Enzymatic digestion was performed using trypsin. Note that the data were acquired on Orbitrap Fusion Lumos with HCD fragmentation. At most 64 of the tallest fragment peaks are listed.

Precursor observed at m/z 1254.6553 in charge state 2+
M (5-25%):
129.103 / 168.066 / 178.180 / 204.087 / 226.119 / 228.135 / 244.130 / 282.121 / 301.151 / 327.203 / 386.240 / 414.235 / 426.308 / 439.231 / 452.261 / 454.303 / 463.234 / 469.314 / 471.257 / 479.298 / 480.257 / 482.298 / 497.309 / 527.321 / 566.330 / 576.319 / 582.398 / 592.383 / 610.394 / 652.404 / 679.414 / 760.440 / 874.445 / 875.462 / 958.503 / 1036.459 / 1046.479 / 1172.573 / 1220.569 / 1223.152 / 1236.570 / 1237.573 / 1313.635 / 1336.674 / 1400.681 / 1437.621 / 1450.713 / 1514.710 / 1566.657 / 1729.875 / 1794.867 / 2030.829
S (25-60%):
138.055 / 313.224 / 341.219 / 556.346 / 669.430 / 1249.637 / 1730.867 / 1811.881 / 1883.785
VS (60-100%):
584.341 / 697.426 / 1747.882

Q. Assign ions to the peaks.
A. 463.23: y(4); 576.32: y(5); 760.44: y(7); 875.46: y(8); 1313.64: y(12); 1514.71: y(14); 1811.88: y(17); 244.13: b(2); 301.15: b(3); 414.24: b(4); 471.26: b(5); 584.34: b(6); 697.43: b(7); 129.10: y(1)-18; 958.50: y(9)-64; 1249.64: y(12)-64; 1336.67: y(13)-64; 1450.71: y(14)-64; 1747.88: y(17)-64; 1794.87: y(17)-17; 226.12: b(2)-18; 566.33: b(6)-18; 679.41: b(7)-18; 1730.87: b(17)-18; 386.24: a(4); 556.35: a(6); 669.43: a(7); 228.14: int. GIG; 341.22: int. ILN

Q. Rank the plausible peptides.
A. DKGIGLIPTVNSPGHM(ox)DAILNAMK
P(correct): 0.98

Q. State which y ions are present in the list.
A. y4, y5, y7, y8, y12, y14 and y17.